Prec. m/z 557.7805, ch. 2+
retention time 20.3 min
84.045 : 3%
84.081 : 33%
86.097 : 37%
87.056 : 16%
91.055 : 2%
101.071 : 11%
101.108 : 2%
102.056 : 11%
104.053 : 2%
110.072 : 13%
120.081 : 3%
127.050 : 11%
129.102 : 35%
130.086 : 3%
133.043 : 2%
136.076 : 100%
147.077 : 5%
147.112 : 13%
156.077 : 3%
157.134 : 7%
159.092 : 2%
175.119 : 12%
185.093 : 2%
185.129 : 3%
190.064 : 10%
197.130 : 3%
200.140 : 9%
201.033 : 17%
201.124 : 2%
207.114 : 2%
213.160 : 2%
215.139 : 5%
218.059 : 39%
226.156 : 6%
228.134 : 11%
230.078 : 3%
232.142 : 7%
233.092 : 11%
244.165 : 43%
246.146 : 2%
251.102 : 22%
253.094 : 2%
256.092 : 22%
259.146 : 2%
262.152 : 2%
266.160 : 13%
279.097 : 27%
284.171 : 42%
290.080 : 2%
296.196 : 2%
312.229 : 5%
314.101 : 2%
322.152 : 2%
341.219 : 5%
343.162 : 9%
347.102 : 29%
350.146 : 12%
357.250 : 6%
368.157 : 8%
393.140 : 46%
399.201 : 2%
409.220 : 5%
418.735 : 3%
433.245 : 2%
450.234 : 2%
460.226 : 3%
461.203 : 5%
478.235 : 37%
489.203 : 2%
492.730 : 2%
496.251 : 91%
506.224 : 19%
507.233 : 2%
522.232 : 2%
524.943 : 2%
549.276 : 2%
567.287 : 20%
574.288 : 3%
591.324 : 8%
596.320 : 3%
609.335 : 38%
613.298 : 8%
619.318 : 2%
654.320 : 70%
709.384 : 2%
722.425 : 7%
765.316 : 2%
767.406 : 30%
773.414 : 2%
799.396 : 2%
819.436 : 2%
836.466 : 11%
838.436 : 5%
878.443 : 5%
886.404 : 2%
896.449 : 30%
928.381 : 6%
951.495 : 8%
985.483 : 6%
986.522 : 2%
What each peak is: 147.112 = y1 | 284.171 = y2 | 399.201 = y3 | 496.251 = y4 | 609.335 = y5 | 722.425 = y6 | 836.466 = y7 | 418.735 = y7^2 | 951.495 = y8 | 279.097 = b2 | 393.140 = b3 | 506.224 = b4 | 619.318 = b5 | 129.102 = y1-H2O | 130.086 = y1-NH3 | 266.160 = y2-H2O | 478.235 = y4-H2O | 591.324 = y5-H2O | 819.436 = y7-NH3 | 489.203 = b4-NH3 | 251.102 = a2 | 549.276 = prec-NH3^2 | 200.140 = internal NL-CO | 228.134 = internal NL | 230.078 = internal DN | 253.094 = internal DH | 341.219 = internal NLI | 343.162 = internal DNL | 350.146 = internal PDH | 84.081 = immonium K-NH3 | 86.097 = immonium L/I | 87.056 = immonium N | 101.108 = immonium K | 110.072 = immonium H | 136.076 = immonium Y
Likeliest peptide: YDNLIPDHK
Conf.: confident, 99%
Mods: none | Formula: C50H75N13O16 | Calculated monoisotopic mass: 1113.5455 Da | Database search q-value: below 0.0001 | Order not shown by the fragments: none

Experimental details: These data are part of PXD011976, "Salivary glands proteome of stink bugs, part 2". The sample was prepared from Nezara viridula. Sample details: material: salivary glands; sex and stage: mature female; extract: soluble protein extract, trypsin digest. The protein sample was treated with trypsin for digestion. The mass spectrometer was Q Exactive Plus.